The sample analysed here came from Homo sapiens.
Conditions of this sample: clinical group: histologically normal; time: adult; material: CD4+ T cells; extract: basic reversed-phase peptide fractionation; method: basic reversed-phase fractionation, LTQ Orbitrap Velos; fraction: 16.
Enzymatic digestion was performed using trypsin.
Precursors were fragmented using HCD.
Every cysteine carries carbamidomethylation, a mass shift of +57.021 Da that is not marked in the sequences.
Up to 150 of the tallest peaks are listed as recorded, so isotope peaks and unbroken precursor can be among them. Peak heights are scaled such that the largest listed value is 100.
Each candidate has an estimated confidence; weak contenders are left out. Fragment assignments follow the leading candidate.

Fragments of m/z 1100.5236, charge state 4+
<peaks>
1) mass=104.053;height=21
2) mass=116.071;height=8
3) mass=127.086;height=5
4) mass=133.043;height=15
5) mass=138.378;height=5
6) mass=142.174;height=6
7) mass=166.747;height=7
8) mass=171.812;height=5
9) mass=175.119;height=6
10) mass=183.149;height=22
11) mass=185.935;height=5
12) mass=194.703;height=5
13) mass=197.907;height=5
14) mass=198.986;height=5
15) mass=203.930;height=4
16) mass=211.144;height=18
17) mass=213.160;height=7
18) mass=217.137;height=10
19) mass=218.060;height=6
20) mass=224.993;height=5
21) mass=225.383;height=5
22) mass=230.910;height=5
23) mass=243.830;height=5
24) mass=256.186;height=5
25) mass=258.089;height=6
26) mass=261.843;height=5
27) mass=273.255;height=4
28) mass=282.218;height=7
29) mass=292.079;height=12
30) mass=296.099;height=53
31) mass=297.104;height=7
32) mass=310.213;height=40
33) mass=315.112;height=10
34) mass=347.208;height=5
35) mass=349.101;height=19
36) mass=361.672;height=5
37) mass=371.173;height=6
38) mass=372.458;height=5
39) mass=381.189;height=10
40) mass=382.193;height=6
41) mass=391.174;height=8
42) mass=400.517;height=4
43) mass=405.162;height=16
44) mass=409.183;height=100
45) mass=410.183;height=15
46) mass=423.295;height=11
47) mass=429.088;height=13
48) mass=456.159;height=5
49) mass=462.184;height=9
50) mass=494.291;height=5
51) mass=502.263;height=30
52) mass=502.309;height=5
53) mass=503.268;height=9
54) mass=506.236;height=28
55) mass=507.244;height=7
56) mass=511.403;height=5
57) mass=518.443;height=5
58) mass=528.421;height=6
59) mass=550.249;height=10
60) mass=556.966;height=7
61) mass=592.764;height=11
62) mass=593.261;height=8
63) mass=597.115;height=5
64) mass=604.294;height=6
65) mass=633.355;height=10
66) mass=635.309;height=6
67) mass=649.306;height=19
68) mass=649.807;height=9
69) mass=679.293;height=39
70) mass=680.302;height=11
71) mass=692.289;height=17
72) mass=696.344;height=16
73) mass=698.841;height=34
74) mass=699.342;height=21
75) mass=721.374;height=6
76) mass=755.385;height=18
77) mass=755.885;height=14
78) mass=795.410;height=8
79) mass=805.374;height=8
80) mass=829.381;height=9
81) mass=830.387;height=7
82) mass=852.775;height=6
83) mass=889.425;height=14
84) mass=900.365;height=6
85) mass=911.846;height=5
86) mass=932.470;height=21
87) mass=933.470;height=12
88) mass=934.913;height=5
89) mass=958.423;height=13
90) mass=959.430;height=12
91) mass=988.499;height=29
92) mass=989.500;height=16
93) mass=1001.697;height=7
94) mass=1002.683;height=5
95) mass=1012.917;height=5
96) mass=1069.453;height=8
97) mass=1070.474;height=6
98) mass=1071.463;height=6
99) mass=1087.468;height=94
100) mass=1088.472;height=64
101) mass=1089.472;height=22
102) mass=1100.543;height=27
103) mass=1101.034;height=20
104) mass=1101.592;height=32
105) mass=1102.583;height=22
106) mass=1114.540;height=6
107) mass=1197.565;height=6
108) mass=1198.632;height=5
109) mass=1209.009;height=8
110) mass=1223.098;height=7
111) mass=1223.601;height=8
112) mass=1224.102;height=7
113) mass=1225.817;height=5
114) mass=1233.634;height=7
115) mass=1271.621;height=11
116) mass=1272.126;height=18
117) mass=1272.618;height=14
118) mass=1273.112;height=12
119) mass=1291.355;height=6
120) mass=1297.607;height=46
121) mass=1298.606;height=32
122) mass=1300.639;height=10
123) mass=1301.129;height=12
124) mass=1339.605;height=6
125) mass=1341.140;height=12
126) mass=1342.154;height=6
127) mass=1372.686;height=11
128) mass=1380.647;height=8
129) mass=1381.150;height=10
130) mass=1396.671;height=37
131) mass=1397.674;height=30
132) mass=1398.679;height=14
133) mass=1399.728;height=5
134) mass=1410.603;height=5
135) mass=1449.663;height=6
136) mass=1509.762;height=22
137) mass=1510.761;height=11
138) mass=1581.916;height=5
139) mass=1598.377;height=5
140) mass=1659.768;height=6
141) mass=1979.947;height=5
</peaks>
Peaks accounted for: 409.183 b3 | 1087.468 b9 | 1088.472 b9 iso1 | 296.099 b2 | 1297.607 b11 | 310.213 internal PLV | 679.293 internal PPPEEE | 1396.671 b12 | 698.841 b12²⁺ | 1298.606 b11 iso1 | 1397.674 b12 iso1 | 502.263 y4 | 506.236 b4 | 1089.472 b9 iso2 | 1509.762 b13 | 183.149 internal LP-CO | 104.053 immonium M | 932.470 y8 | 699.342 b12²⁺ iso1 | 649.306 b11²⁺ | 349.101 internal MCG | 755.385 b13²⁺ | 1272.126 y22²⁺ iso1 | 211.144 internal LP | 696.344 y6 | 405.162 internal LMC | 410.183 b3 iso1 | 133.043 immonium C(cam) | 1398.679 b12 iso2 | 755.885 b13²⁺ iso1 | 1272.618 y22²⁺ iso2 | 958.423 b8 | 933.470 y8 iso1 | 292.079 internal MC | 1273.112 y22²⁺ iso3 | 959.430 b8 iso1 | 680.302 internal PPPEEE iso1 | 423.295 internal PLVL | 1271.621 y22²⁺ | 1510.761 b13 iso1 | 592.764 b10²⁺ | 550.249 internal PPPEE | 381.189 a3 | 315.112 internal CGP | 829.381 b7 | 503.268 y4 iso1 | 462.184 internal LMCG | 649.807 b11²⁺ iso1 | 593.261 b10²⁺ iso1 | 795.410 y7 | 391.174 b3-H2O | 1069.453 b9-H2O | 1223.601 y21²⁺ iso1 | 297.104 b2 iso1 | 1223.098 y21²⁺ | 1224.102 y21²⁺ iso2 | 213.160 internal LV | 507.244 b4 iso1 | 830.387 b7 iso1 | 218.060 internal CG | 175.119 y1 | 371.173 internal CLP | 1449.663 b25-NH3²⁺
Peptide: (+43.01)-DHLPPPEEEPLVLMCGPPPMIQYACLPNLDHVGHPTER
Match confidence: 90%
Calculated mass: 4398.0694 Da
Bonds covered: 17 of 37
Protein's organism: Homo sapiens
Measured neutral mass: 4398.065 Da